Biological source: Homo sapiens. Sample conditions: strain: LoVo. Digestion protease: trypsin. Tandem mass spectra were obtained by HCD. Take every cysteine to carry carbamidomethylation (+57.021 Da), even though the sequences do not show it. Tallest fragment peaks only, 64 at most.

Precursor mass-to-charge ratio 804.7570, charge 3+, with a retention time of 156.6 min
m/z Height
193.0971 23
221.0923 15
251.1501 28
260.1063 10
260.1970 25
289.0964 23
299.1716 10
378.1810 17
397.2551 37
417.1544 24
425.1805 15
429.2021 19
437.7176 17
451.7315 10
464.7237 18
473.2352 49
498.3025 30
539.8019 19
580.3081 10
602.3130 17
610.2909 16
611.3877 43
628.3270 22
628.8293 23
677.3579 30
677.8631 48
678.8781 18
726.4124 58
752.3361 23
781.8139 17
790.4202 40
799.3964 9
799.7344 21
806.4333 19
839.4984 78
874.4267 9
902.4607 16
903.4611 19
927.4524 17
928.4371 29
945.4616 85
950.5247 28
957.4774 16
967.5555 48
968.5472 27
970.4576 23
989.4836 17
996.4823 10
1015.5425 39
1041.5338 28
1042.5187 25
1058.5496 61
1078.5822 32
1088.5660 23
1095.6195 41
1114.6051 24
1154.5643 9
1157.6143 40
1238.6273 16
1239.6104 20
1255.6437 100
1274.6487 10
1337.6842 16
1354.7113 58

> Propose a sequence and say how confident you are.
(carb)-KDETKTQAIVCQQLDLTHLK
Assignment confidence: confident

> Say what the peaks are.
251.1501 is internal-HL, 260.1063 is internal-VC, 260.1970 is y2+, 289.0964 is internal-CQ, 397.2551 is y3+, 417.1544 is internal-CQQ, 429.2021 is b7-NH3++, 437.7176 is b7++, 464.7237 is b8-NH3++, 473.2352 is b8++, 498.3025 is y4+, 539.8019 is y9-NH3++, 611.3877 is y5+, 628.3270 is y10++, 628.8293 is y10++ iso1, 677.8631 is y11++, 726.4124 is y6+, 839.4984 is y7+, 874.4267 is b7+, 927.4524 is b8-H2O+, 928.4371 is b8-NH3+, 945.4616 is b8+, 950.5247 is y8-NH3+, 967.5555 is y8+, 1058.5496 is b9+, 1078.5822 is y9-NH3+, 1095.6195 is y9+, 1157.6143 is b10+, 1238.6273 is y10-NH3+, 1255.6437 is y10+, 1337.6842 is y11-NH3+, 1354.7113 is y11+

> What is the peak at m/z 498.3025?
What appears at m/z 498.3025 is y4+, namely the last 4 residues (THLK), charge 1+.

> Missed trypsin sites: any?
The missed-cleavage count is 2, with no cut after K1 and K5.

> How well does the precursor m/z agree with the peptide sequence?
The theoretical value, m/z 804.7566, yields a relative error of +0.5 ppm.

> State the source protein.
ATP-binding cassette sub-family E member 1 (ABCE1, P61221), residues 191 to 210.